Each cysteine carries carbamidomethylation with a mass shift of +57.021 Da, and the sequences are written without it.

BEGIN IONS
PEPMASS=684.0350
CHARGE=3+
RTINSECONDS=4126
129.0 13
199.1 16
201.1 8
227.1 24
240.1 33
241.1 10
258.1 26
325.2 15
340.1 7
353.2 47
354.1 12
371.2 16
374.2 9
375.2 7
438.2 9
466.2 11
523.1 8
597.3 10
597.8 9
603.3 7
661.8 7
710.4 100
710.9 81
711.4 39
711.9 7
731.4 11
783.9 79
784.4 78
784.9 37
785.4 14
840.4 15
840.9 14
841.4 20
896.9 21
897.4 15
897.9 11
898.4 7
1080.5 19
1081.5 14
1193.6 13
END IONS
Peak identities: {"710.4": "y12++", "783.9": "y13++", "353.2": "b3-H2O", "240.1": "b2-H2O", "258.1": "b2", "896.9": "y15++", "1080.5": "y9", "371.2": "b3", "840.9": "y14++", "1081.5": "y9 iso1", "1193.6": "y10", "354.1": "b3-H2O iso1", "466.2": "b4-H2O", "731.4": "y6", "597.3": "y10++", "523.1": "y13+++", "661.8": "y11++"}
Candidates, best first:
  EQLIFPEISFDKIDSIR: 99%
Modifications: none; Theoretical neutral mass: 2049.0783 Da; Mass error: +2.4 ppm; Bonds covered: 8 of 16; Residues the ladder does not order: E1-Q2, S9-D11, K12-R17

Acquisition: The sample was digested using trypsin. Which instrument? Orbitrap Fusion. Fragment masses are of low resolution, good to about 0.5 m/z.